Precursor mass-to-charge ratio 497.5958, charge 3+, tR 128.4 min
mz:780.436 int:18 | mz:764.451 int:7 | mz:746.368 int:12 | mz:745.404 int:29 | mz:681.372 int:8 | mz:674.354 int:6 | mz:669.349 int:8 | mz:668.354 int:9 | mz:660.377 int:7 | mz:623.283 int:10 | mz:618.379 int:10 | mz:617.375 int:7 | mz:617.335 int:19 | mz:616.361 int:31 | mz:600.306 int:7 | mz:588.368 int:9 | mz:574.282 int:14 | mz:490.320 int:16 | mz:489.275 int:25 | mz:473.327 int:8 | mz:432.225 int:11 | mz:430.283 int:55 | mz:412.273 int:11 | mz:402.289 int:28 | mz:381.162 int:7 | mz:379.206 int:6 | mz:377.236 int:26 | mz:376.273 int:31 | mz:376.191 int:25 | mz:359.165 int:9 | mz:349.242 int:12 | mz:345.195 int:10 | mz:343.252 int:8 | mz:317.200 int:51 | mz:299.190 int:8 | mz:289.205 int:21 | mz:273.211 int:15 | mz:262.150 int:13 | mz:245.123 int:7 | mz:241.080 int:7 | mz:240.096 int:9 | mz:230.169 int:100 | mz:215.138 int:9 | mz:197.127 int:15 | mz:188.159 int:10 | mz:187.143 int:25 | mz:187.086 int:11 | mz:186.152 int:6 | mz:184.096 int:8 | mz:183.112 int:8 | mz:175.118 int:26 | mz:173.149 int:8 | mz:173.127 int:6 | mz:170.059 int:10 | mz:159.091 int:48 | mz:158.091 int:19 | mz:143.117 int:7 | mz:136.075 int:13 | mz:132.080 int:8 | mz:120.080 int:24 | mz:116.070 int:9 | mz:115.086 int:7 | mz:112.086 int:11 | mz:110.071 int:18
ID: [TMT6plex]-SIWEEQINSR, confident, 99%
Modifications: a TMT 6/10/11-plex tag on the N-terminus; Error: -4.8 ppm; Intensity explained: 54%; Measured neutral mass: 1489.766 Da; Residues the ladder does not order: none
Peak assignments: 230.17 = intact tag | 430.28 = b2 | 317.20 = b1 | 159.09 = imm W | 616.36 = b3 | 745.40 = b4 | 402.29 = a2 | 175.12 = y1 | 489.28 = y4 | 376.19 = y3 | 289.21 = a1 | 617.34 = y5 | 158.09 = y1-NH3 | 262.15 = y2 | 746.37 = y6 | 112.09 = imm R-NH3 | 412.27 = b2-H2O | 588.37 = a3 | 359.17 = y3-NH3 | 600.31 = y5-NH3 | 245.12 = y2-NH3

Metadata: Species in the dataset: Mus musculus and Rattus norvegicus. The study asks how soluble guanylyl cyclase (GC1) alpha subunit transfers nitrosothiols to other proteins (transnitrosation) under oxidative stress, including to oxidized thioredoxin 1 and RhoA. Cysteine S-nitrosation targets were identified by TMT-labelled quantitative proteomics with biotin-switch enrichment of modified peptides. Peptides were produced with trypsin as the protease. Run on Q Exactive HF.